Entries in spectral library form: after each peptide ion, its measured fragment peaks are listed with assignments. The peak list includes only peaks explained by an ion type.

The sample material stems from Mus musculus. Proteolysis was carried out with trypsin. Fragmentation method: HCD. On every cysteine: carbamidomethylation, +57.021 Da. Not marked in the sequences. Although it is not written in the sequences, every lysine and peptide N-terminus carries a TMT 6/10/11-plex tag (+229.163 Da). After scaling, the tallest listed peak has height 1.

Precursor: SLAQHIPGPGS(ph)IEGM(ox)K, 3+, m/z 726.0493
101.072 (0.05) <imm(Q)>
102.056 (0.03) <imm(E)>
110.072 (1.00) <imm(H)>
155.082 (0.11) <internal-PG>
212.104 (0.04) <internal-GPG>
230.171 (0.43) <cleaved tag>
309.156 (0.07) <internal-PGPG>
317.203 (0.08) <b1>
376.277 (0.15) <y1>
383.725 (0.21) <b5^2>
402.292 (0.04) <a2>
430.288 (0.13) <b2>
459.314 (0.04) <y2-CH4SO>
473.329 (0.07) <a3>
501.325 (0.31) <b3>
516.336 (0.19) <y3-CH4SO>
523.284 (0.08) <y8-H3PO4^2>
551.795 (0.05) <y9-H3PO4^2>
552.294 (0.05) <y9-H3PO4^2+i>
580.334 (0.07) <y3>
600.319 (0.05) <y10-H3PO4^2>
601.388 (0.13) <a4>
629.383 (0.87) <b4>
645.378 (0.14) <y4-CH4SO>
709.377 (0.08) <y4>
738.449 (0.16) <a5>
758.461 (0.04) <y5-CH4SO>
766.443 (0.37) <b5>
879.526 (0.08) <b6>
1199.630 (0.02) <y10-H3PO4>
Match confidence: near certain

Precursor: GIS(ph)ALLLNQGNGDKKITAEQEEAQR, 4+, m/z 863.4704
101.072 (0.12) <imm(Q)>
158.093 (0.07) <y1-NH3>
175.120 (0.52) <y1>
230.171 (1.00) <cleaved tag>
287.192 (0.28) <b1>
372.282 (0.29) <a2>
374.215 (0.32) <y3>
400.277 (0.13) <b2>
469.300 (0.42) <b3-H3PO4>
503.259 (0.30) <y4>
540.334 (0.55) <b4-H3PO4>
630.369 (0.48) <y12^3>
653.418 (0.59) <b5-H3PO4>
687.718 (0.67) <y14^3>
751.396 (0.14) <b5>
760.357 (0.12) <y6>
766.509 (0.42) <b6-H3PO4>
945.047 (0.26) <y12^2>
993.626 (0.10) <b8-H3PO4>
1031.068 (0.32) <y14^2>
1174.565 (0.23) <y10>
Match confidence: near certain